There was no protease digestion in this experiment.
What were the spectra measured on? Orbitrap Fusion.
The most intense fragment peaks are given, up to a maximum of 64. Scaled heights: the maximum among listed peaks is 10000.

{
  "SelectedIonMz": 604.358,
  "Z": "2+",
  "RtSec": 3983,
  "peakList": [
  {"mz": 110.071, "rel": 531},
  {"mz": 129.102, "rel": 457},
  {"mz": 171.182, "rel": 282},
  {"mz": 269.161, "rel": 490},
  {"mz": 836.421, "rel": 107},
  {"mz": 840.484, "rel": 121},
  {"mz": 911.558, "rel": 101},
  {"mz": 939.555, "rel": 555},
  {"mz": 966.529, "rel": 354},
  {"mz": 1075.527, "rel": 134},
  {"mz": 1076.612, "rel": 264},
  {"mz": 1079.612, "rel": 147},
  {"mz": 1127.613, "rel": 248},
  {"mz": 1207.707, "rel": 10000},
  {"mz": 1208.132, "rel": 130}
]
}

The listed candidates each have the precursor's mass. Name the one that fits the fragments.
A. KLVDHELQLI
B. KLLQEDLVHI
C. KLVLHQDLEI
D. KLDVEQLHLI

B = KLLQEDLVHI.

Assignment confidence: 0.99
Peak assignments:
| m/z | ion |
|---|---|
| 110.071 | imm H |
| 269.161 | y2 |
| 836.421 | y7-NH3 |
| 840.484 | b7 |
| 911.558 | a8 |
| 939.555 | b8 |
| 966.529 | y8 |
| 1076.612 | b9 |
| 1079.612 | y9 |
| 1207.707 | p |